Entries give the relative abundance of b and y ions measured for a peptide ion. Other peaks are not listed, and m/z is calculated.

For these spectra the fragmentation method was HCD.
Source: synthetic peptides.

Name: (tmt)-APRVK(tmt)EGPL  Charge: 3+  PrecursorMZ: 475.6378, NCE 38
229.155|100% = y2
301.207|67% = b1
562.853|57% = y8²⁺
277.684|23% = b3²⁺
598.879|23% = b7²⁺
286.176|20% = y3
772.477|13% = y5
653.430|7% = b4
871.545|7% = y6

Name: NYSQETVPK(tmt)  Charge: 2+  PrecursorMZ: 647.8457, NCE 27
473.328|100% = y2
673.445|16% = y4
278.114|13% = b2
572.397|12% = y3
802.487|10% = y5
1017.578|6% = y7
622.247|5% = b5
376.276|4% = y1
822.363|4% = b7
930.546|4% = y6
365.146|3% = b3
493.204|2% = b4
723.294|2% = b6
465.777|1% = y6²⁺

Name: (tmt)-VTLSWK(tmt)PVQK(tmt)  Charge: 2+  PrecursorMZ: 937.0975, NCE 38
700.456|100% = y4
329.239|32% = b1
430.286|32% = b2
1173.740|31% = b6
630.402|30% = b4
376.276|29% = y1
504.334|23% = y2
543.370|21% = b3
1057.713|14% = y5
587.373|11% = b6²⁺
1330.825|10% = y7
772.982|9% = y9²⁺
816.482|9% = b5
1243.793|7% = y6
529.360|6% = y5²⁺
603.403|6% = y3
665.916|6% = y7²⁺
1544.956|6% = y9
622.400|5% = y6²⁺
685.434|5% = b8²⁺
722.458|5% = y8²⁺
749.463|4% = b9²⁺
1369.861|4% = b8
1443.909|3% = y8
1497.919|3% = b9